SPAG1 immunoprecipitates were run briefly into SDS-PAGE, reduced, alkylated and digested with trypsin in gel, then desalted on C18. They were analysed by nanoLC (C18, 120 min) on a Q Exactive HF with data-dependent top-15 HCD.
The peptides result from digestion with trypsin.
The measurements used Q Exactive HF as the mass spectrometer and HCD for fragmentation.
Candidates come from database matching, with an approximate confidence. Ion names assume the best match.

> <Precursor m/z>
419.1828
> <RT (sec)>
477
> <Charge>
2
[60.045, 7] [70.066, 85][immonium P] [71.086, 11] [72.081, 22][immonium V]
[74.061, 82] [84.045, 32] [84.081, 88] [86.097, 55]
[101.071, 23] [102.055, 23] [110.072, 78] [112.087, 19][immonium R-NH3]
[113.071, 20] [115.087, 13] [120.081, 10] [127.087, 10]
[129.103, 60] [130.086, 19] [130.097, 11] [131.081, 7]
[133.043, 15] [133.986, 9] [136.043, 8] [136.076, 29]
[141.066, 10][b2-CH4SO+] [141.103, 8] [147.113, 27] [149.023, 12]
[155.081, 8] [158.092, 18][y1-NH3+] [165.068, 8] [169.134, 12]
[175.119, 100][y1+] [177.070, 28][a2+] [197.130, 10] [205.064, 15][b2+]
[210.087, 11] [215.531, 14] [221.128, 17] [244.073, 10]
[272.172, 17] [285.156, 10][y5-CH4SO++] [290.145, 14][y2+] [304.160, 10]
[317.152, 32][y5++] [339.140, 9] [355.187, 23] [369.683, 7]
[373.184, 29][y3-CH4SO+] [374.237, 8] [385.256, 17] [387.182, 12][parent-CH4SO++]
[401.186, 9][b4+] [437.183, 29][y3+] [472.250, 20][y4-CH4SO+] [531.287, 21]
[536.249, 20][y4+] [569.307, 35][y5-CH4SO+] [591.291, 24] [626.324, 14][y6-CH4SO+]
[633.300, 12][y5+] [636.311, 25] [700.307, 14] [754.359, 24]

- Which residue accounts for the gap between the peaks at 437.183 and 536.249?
  The spacing of 99.066 matches valine (V), whose residue mass is 99.068.

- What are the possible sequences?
  1) M(+15.99)GPVM(+15.99)DR	0.99

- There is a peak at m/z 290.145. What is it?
  The peak at m/z 290.145 is y2+: the last 2 residues (DR), charge 1+.

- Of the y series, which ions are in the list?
  y1, y2, y3, y4 and y5.

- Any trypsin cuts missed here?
  No missed cleavages.